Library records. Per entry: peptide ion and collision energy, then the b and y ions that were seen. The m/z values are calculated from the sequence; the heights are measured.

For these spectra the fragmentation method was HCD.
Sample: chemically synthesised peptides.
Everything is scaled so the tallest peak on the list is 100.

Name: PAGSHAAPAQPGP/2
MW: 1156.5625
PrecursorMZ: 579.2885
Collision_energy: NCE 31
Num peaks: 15
116.07 26 y1
173.09 20 y2
226.12 2 b3
270.14 100 y3
296.65 2 b7^2
444.72 8 b10^2
450.21 5 b5
493.25 3 b11^2
521.25 10 b6
521.76 3 b12^2
566.29 3 y6
592.28 37 b7
760.37 10 b9
888.43 63 b10
1042.51 4 b12

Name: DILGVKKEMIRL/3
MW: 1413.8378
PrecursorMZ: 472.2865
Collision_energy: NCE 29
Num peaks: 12
132.10 3 y1
229.12 16 b2
288.20 1 y2
401.29 1 y3
459.28 7 y7^2
508.82 4 y8^2
532.33 3 y4
537.33 49 y9^2
593.87 100 y10^2
661.37 5 y5
789.47 7 y6
917.56 1 y7

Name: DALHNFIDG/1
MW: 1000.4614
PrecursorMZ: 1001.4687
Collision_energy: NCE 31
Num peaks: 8
187.07 5 b2
300.16 5 b3
437.21 82 b4
551.26 100 b5
698.33 86 b6
702.32 35 y6
811.41 28 b7
926.44 18 b8

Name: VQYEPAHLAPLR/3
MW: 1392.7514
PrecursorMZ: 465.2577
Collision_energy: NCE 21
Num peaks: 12
228.13 25 b2
353.72 2 y6^2
385.26 2 y3
391.20 1 b3
413.20 1 b7^2
437.77 27 y8^2
456.29 4 y4
502.29 5 y9^2
569.38 3 y5
583.82 100 y10^2
647.85 11 y11^2
874.53 3 y8

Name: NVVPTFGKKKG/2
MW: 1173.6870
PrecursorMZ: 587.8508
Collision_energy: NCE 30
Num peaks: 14
204.13 3 y2
214.12 73 b2
313.19 33 b3
332.23 1 y3
431.76 24 y8^2
481.30 24 y9^2
486.29 2 b9^2
517.35 2 y5
550.33 3 b10^2
664.41 2 y6
765.46 4 y7
862.51 100 y8
961.58 19 y9
971.57 2 b9